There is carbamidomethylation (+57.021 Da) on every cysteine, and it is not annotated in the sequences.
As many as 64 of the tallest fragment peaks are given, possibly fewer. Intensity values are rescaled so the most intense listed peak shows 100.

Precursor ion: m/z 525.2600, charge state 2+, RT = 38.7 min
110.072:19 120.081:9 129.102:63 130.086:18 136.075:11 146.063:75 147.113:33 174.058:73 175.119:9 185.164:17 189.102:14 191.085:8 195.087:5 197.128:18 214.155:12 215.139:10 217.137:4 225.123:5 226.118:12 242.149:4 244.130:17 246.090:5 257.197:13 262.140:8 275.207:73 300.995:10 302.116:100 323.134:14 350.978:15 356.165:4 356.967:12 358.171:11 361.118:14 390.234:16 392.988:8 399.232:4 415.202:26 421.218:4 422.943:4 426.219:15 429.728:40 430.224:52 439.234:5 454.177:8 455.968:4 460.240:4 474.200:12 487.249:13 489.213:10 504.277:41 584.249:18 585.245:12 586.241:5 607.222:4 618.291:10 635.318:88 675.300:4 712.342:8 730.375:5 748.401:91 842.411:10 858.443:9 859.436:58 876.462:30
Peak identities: 129.102 = y1-H2O+, 130.086 = y1-NH3+, 146.063 = a1+, 147.113 = y1+, 174.058 = b1+, 214.155 = QL-CO internal, 242.149 = QL internal, 244.130 = y4-NH3++, 246.090 = MN internal, 257.197 = y2-H2O+, 275.207 = y2+, 302.116 = b2+, 358.171 = NDK internal, 361.118 = MND internal, 390.234 = y3+, 415.202 = b3+, 429.728 = y7-H2O++, 430.224 = y7-NH3++, 474.200 = LMND internal, 487.249 = y4-NH3+, 489.213 = MNDK internal, 504.277 = y4+, 618.291 = y5-NH3+, 635.318 = y5+, 748.401 = y6+, 858.443 = y7-H2O+, 859.436 = y7-NH3+, 876.462 = y7+
Match: [Acetyl]-MQLMNDKK, very high, 99%
Elemental formula: C43H76N12O14S2; Theoretical neutral mass: 1048.5045 Da; Matched intensity: 75%; Protein: KH domain-containing RNA-binding protein QKI (QKI, Q96PU8); Taxon: Homo sapiens

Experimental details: Origin (species): Homo sapiens. Fragment ions were generated by HCD.